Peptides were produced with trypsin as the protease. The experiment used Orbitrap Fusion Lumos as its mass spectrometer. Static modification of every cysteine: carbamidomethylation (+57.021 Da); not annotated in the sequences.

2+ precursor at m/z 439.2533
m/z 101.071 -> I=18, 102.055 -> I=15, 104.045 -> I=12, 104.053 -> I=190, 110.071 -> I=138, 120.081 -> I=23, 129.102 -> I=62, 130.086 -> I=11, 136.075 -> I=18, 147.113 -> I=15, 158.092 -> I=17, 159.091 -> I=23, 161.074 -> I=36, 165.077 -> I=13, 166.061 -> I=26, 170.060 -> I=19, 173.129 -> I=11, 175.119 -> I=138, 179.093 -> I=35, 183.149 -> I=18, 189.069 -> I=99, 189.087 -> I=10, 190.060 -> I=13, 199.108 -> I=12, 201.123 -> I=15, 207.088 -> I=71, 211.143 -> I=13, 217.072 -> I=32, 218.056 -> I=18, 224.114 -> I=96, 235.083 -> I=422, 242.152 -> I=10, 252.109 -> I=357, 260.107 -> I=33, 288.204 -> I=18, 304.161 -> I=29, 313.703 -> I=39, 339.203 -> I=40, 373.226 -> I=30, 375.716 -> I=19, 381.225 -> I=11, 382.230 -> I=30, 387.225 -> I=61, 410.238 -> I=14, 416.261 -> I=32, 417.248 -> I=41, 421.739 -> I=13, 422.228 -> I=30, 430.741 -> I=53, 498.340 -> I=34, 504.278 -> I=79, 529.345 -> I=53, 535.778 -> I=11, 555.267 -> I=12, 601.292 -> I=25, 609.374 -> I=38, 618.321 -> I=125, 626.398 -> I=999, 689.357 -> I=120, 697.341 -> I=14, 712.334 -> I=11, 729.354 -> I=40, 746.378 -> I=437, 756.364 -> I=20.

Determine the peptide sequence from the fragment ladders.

Given a precursor m/z of 439.2533 and a charge of 2+, the neutral mass equals 876.492 Da.

y series | from C-terminus | start H2O + H+ (19.018):
y1 175.119: +156.101 = R
y2 288.204: +113.085 = L/I
y3 416.261: +128.057 = Q
y4 529.345: +113.084 = L/I
y5 626.398: +97.053 = P
Gap from the last y ion to MH+: 251.10 = a gap consistent with H + N

What the steps support is <251.10>PLQLR; they leave the rest open. I and L are not distinguished.

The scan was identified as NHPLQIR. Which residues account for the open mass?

251.10: NH, 251.102 by calculation
Its calculated mass is 876.493 Da, and the precursor gives 876.492.

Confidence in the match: 0.99
Interpreted peaks: y5 = 626.40 | b2-NH3 = 235.08 | b2 = 252.11 | immonium H = 110.07 | y1 = 175.12 | a2 = 224.11 | y4 = 529.35 | precursor-NH3++ = 430.74 | PLQ internal = 339.20 | y5++ = 313.70 | y5-NH3 = 609.37 | y3 = 416.26 | y6++ = 382.23 | y2 = 288.20 | PL-CO internal = 183.15 | immonium Q = 101.07 | y1-NH3 = 158.09 | PL internal = 211.14 | LQ internal = 242.15
Probably mixed in: MGANSLER (2+), giving b2 = 189.07 | b3 = 260.11 | y2 = 304.16 | y3 = 417.25 | y4 = 504.28 | y5 = 618.32 | y6 = 689.36 | y7 = 746.38